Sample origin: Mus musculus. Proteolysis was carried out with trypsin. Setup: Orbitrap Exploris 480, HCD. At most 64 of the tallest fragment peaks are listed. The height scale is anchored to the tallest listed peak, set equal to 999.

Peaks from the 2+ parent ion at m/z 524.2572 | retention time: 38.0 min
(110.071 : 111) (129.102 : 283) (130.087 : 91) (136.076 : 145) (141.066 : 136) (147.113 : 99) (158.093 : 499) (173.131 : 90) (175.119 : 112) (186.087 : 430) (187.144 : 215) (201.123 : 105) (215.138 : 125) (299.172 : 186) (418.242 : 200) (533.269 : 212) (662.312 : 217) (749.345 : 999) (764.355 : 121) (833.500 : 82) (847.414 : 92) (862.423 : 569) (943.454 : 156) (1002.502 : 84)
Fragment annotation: 175.12 = y1 +R, 418.24 = y4 +SVG, 533.27 = y5 +D, 662.31 = y6 +E, 749.35 = y7 +S, 862.42 = y8 +L, 186.09 = b2 +NA, 299.17 = b3 +L, 158.09 = a2, 173.13 = internal-LS-CO, 201.12 = internal-LS
Ranking:
#1 NALSEDSVGR, probability 0.99
Mods: none
Elemental formula: C41H70N14O18
Precursor error: +0.6 ppm
Bonds covered: 6 of 9
Protein's organism: Mus musculus
Stretches of unproven order: N1-A2, S7-G9